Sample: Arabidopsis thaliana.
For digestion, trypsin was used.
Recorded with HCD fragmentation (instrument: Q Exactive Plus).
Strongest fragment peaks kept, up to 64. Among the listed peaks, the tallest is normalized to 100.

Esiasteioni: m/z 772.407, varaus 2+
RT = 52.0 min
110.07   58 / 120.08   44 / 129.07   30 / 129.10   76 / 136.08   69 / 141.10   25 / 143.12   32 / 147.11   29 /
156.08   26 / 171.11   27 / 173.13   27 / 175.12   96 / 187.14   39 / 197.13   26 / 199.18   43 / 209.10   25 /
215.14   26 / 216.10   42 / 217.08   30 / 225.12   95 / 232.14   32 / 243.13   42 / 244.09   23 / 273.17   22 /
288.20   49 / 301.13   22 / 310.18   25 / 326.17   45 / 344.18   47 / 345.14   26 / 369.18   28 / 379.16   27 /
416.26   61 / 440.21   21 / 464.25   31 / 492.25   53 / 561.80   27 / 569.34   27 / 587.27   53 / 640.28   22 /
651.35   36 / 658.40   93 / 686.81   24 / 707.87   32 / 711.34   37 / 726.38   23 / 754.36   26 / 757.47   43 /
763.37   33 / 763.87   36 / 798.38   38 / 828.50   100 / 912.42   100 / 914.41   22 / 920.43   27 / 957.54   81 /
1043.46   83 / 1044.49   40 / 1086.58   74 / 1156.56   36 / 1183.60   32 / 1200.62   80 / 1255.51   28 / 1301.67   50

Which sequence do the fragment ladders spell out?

The precursor at m/z 772.407, charge 2+, has a neutral mass of 1542.799 Da.

y series | from C-terminus | start H2O + H+ (19.018):
y1 175.12: +156.10 = R
y2 288.20: +113.08 = L/I
y3 416.26: +128.06 = Q
y? 658.40: +242.14 = a gap, perhaps E + L/I, or K + N
y? 757.47: +99.07 = V
y? 828.50: +71.03 = A
y? 957.54: +129.04 = E
y? 1086.58: +129.04 = E
y? 1200.62: +114.04 = N
y? 1301.67: +101.05 = T
Subtracting the last y ion from MH+: 242.14 = a gap, perhaps E + L/I, or K + N

Reading from the N-terminal end, the b series starts at a proton (1.007):
b2 243.13: +242.12 = a gap, perhaps E + L/I, or K + N
b3 344.18: +101.05 = T
b5 587.27: +243.09 = a gap, perhaps D + Q, or E + N, or G + W

Together the steps give [242.12]TNEEAV[242.14]QLR, with each open stretch written as its mass. L is written for L/I.

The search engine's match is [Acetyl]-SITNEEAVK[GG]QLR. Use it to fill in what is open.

Gap 242.12 -> [Acetyl]-SI (242.127)
Gap 242.14 -> K[GG] (242.138)
Total: 1542.800 Da calculated, 1542.799 Da from the precursor.

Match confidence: confident, 99%
Peak identities: 828.50 is y6 | 175.12 is y1 | 225.12 is b2-H2O | 658.40 is y4 | 957.54 is y7 | 1200.62 is y9 | 1086.58 is y8 | 416.26 is y3 | 587.27 is b5 | 1301.67 is y10 | 288.20 is y2 | 344.18 is b3 | 326.17 is b3-H2O | 757.47 is y5 | 243.13 is b2 | 216.10 is internal-TN | 651.35 is y10++ | 707.87 is y11++ | 1183.60 is y9-NH3 | 345.14 is internal-TNE | 215.14 is a2 | 244.09 is internal-NE | 440.21 is b4-H2O
Likely interfering peptide: GLSELMNSGNDIHR, 2+, precursor 771.87. Ions: 171.11 is b2 | 798.38 is y7 | 912.42 is y8 | 1043.46 is y9 | 1156.56 is y10